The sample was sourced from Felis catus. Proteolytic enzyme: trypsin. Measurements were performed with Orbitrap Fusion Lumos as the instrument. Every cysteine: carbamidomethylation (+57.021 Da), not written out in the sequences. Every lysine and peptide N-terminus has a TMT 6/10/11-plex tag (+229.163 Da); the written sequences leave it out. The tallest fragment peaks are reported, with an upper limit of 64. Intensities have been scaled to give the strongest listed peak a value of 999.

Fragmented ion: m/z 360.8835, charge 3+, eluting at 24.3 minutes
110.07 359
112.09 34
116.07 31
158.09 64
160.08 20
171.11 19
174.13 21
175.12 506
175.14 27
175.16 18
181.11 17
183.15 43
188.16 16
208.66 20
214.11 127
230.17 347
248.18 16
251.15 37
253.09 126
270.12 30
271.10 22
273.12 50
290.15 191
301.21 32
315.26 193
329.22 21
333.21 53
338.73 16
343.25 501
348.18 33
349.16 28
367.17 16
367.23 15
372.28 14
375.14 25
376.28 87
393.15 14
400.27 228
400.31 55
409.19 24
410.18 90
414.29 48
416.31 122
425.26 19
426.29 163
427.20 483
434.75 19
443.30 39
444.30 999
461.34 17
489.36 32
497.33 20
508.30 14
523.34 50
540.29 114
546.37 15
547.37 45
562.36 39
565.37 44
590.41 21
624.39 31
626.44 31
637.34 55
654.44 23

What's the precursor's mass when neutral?
The calculation (m/z − 1.00728) × 3 returns 1079.629 Da.

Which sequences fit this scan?
LTPIHDR (0.99)

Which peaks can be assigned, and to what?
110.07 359 imm(H)
112.09 34 imm(R-NH3)
116.07 31 unassigned
158.09 64 y1-NH3
160.08 20 unassigned
171.11 19 unassigned
174.13 21 unassigned
175.12 506 y1
175.14 27 unassigned
175.16 18 unassigned
181.11 17 unassigned
183.15 43 unassigned
188.16 16 unassigned
208.66 20 unassigned
214.11 127 y3²⁺
230.17 347 whole tag
248.18 16 unassigned
251.15 37 int(IH)
253.09 126 int(HD)
270.12 30 unassigned
271.10 22 unassigned
273.12 50 y2-NH3
290.15 191 y2
301.21 32 unassigned
315.26 193 a1
329.22 21 unassigned
333.21 53 unassigned
338.73 16 unassigned
343.25 501 b1
348.18 33 unassigned
349.16 28 unassigned
367.17 16 unassigned
367.23 15 unassigned
372.28 14 unassigned
375.14 25 unassigned
376.28 87 unassigned
393.15 14 unassigned
400.27 228 unassigned
400.31 55 unassigned
409.19 24 y3-H2O
410.18 90 y3-NH3
414.29 48 unassigned
416.31 122 a2
425.26 19 unassigned
426.29 163 b2-H2O
427.20 483 y3
434.75 19 unassigned
443.30 39 unassigned
444.30 999 b2
461.34 17 unassigned
489.36 32 unassigned
497.33 20 unassigned
508.30 14 unassigned
523.34 50 b3-H2O
540.29 114 y4
546.37 15 unassigned
547.37 45 unassigned
562.36 39 unassigned
565.37 44 unassigned
590.41 21 unassigned
624.39 31 unassigned
626.44 31 a4
637.34 55 y5
654.44 23 b4

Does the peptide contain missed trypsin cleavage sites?
Count: 0.

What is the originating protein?
proteasome endopeptidase complex (PSMB6, A0ABI7ZXK9), residues 68 to 74; number of other genes with the same peptide: 1.

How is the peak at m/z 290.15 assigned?
It is y2 at m/z 290.15: the last 2 residues (DR), charge 1+.